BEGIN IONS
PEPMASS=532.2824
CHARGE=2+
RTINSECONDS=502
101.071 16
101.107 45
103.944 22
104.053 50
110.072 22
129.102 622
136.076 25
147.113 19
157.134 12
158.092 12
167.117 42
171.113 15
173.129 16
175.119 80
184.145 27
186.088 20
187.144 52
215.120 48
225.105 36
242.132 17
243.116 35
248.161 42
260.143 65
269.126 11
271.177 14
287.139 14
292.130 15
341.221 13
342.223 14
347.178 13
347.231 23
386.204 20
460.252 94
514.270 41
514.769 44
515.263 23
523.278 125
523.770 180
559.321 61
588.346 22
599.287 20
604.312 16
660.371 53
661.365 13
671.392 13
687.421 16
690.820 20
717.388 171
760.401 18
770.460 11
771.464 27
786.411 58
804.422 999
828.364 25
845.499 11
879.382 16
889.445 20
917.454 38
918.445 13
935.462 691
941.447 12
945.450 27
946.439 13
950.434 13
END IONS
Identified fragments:
ion	m/z
y1	175.119
y4	460.252
y5	559.321
y6	660.371
y7	717.388
y8	804.422
y9	935.462
b2	260.143
b3	347.178
b6	604.312
b8	760.401
b9	889.445
y1-17	158.092
y2-17	287.139
y3-17	386.204
y8-18	786.411
y9-18	917.454
y9-17	918.445
b2-18	242.132
b2-17	243.116
a1	101.107
parent-18^2	523.278
parent-17^2	523.770
imm(M)	104.053
Call: KMSGTVGVER, probability 0.99
Mods: none | Precursor error: +1.0 ppm | Explained intensity: 66% | Backbone bonds with an ion: 8 of 9 | Protein: Large ribosomal subunit protein bL19 (rplS, F0RFA7) | Location: 64-73 | Organism: Cellulophaga lytica | Order not shown by the fragments: G7-V8

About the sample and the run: The study covers Cellulophaga lytica and Pseudosulfitobacter pseudonitzschiae. Digestion protease: trypsin. The peptide ions were fragmented by HCD; the mass spectrometer was Orbitrap Exploris 480.